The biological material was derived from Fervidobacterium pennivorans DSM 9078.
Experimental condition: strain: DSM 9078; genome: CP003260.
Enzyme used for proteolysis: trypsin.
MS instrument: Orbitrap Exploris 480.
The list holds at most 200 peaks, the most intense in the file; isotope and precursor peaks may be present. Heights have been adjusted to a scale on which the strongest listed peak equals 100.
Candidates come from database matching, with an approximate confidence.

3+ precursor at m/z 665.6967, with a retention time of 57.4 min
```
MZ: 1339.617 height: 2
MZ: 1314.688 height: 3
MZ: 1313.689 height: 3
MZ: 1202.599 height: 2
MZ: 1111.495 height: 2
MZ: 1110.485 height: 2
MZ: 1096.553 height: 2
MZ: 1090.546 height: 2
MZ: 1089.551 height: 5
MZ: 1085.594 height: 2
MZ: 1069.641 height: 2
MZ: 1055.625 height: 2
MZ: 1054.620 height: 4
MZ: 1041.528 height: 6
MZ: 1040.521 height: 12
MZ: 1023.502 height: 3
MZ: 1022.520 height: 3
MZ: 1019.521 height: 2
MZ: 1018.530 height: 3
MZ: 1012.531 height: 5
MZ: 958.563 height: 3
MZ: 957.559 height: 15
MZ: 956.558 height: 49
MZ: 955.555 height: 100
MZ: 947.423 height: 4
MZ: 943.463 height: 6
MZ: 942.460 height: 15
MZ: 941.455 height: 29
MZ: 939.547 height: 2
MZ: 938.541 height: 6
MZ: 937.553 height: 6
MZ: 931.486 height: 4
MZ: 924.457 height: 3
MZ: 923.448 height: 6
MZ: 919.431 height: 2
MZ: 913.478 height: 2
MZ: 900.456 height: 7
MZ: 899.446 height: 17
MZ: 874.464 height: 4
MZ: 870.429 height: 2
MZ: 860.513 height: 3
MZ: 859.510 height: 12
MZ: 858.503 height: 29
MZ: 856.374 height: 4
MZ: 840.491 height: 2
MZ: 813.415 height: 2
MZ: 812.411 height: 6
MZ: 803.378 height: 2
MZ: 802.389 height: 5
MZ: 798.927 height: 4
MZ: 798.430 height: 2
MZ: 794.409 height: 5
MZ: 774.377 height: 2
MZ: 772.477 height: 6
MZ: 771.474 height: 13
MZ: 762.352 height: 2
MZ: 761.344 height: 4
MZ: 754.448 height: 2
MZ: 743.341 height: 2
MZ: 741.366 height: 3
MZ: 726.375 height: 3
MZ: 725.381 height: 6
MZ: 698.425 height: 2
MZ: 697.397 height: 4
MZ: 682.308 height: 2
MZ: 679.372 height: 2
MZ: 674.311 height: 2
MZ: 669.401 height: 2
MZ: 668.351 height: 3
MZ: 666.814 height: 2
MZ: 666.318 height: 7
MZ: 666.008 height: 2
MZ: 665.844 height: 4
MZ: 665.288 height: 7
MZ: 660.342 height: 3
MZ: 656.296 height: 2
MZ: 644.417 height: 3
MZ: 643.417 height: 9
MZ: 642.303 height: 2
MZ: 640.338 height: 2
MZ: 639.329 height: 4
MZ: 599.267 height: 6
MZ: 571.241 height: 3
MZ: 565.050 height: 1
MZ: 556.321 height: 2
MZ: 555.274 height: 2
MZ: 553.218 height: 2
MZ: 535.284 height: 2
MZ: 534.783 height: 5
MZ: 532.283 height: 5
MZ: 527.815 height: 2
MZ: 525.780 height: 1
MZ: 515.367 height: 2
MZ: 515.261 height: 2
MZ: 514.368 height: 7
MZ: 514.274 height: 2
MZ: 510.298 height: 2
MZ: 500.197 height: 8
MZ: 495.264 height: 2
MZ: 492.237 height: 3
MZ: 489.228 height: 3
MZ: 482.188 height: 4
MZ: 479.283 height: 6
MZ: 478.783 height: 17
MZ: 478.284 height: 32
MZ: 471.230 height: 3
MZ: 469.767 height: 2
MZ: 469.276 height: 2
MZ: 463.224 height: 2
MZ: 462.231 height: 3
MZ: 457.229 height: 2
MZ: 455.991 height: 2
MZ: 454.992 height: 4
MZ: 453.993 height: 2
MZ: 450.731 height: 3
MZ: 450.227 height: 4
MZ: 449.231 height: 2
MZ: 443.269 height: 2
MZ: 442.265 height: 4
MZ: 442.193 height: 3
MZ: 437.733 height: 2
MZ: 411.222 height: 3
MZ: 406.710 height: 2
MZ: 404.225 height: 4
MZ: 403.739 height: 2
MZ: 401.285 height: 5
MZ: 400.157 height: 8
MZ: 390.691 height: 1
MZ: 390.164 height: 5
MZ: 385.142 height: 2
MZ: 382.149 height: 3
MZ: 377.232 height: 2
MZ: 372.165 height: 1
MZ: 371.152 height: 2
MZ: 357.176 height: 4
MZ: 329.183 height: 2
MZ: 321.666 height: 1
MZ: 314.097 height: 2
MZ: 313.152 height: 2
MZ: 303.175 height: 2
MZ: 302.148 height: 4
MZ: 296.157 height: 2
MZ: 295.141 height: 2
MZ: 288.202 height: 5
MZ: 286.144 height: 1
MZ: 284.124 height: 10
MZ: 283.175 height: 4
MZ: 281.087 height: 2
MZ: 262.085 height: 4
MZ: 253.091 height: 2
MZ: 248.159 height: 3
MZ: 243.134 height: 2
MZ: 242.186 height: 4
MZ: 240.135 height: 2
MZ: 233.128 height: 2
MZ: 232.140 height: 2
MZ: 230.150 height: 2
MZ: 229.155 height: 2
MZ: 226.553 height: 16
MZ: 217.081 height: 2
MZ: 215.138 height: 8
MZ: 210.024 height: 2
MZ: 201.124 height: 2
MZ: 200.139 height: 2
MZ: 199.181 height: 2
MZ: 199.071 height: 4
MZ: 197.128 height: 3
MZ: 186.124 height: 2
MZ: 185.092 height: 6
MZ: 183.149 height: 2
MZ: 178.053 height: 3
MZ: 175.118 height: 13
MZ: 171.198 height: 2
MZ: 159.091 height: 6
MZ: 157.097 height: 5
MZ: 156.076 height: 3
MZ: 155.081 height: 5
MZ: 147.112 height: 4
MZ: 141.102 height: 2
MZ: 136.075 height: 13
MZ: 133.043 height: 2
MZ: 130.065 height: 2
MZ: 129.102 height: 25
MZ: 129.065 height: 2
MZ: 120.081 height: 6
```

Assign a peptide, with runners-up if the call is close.
LKEAPADSEVPSQELLIR
Reliability: 99%
Next best: -

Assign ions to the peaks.
175.12 y1
288.20 y2
401.29 y3
514.37 y4
643.42 y5
771.47 y6
858.50 y7
955.56 y8
478.28 y8 2+
1054.62 y9
527.82 y9 2+
242.19 b2
442.27 b4
725.38 b7
812.41 b8
406.71 b8 2+
941.46 b9
471.23 b9 2+
1040.52 b10
741.37 b14 2+
754.45 y6-NH3
377.23 y6-H2O 2+
840.49 y7-H2O
937.55 y8-H2O
938.54 y8-NH3
469.28 y8-H2O 2+
469.77 y8-NH3 2+
794.41 b8-H2O
923.45 b9-H2O
462.23 b9-H2O 2+
1022.52 b10-H2O
1023.50 b10-NH3
1012.53 a10
157.10 int(PS-CO)
185.09 int(PS)
197.13 int(VP)
199.07 int(SE-H2O)
215.14 int(EL-CO)
217.08 int(SE)
240.14 int(APA)
243.13 int(EL)
284.12 int(PAD)
295.14 int(PSQ-H2O)
313.15 int(PSQ)
329.18 int(KEA)
371.15 int(PADS)
442.19 int(PSQE)
500.20 int(PADSE)
555.27 int(PSQEL)
599.27 int(PADSEV)
443.27 b4 isotope
478.78 y8 2+ isotope
479.28 y8 2+ 2nd isotope
515.37 y4 isotope
644.42 y5 isotope
772.48 y6 isotope
813.42 b8 isotope
859.51 y7 isotope
860.51 y7 2nd isotope
924.46 b9-H2O isotope
939.55 y8-NH3 isotope
942.46 b9 isotope
943.46 b9 2nd isotope
956.56 y8 isotope
957.56 y8 2nd isotope
958.56 y8 3rd isotope
1041.53 b10 isotope
1055.63 y9 isotope

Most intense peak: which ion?
That peak, m/z 955.555, is y8: the last 8 residues (PSQELLIR), charge 1+.

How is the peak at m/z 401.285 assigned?
The annotation at m/z 401.285 is y3, which stands for the last 3 residues (LIR), charge 1+.